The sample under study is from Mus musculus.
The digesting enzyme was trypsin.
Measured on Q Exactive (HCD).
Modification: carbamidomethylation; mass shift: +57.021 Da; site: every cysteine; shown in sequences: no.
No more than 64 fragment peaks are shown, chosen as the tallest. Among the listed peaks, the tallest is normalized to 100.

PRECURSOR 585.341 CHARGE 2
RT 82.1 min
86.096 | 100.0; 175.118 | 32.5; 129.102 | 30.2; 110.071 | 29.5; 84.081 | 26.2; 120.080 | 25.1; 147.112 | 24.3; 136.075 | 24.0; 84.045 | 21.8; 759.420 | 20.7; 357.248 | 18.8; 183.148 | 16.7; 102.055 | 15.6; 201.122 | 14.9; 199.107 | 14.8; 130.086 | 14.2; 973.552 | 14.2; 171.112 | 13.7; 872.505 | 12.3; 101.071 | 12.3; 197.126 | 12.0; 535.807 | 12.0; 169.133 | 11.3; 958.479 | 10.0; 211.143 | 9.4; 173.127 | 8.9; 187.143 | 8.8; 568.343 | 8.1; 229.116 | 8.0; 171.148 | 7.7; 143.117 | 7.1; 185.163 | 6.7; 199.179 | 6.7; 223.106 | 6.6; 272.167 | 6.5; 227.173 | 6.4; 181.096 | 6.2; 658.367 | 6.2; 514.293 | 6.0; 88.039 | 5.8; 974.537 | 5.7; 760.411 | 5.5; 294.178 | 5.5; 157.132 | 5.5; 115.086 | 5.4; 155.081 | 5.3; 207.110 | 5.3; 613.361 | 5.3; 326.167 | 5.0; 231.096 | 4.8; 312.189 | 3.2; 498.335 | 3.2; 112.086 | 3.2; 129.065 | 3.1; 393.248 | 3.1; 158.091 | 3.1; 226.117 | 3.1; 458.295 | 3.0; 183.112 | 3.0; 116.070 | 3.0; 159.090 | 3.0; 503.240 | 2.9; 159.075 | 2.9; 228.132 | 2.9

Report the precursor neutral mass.
From (m/z − 1.00728) × 2 we get 1168.667 Da.

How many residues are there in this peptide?
Number of residues: 11.

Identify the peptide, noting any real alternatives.
VPTITEATPIK (99%)

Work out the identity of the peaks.
imm E-H2O at 84.05, imm K-NH3 at 84.08, imm L/I at 86.10, imm E at 102.06, y1-H2O at 129.10, y1-NH3 at 130.09, y1 at 147.11, a2 at 169.13, b2 at 197.13, PTI-H2O internal at 294.18, PTI internal at 312.19, y3 at 357.25, b4-H2O at 393.25, y4 at 458.30, y10^2 at 535.81, y6 at 658.37, y7 at 759.42, y8 at 872.51, y9 at 973.55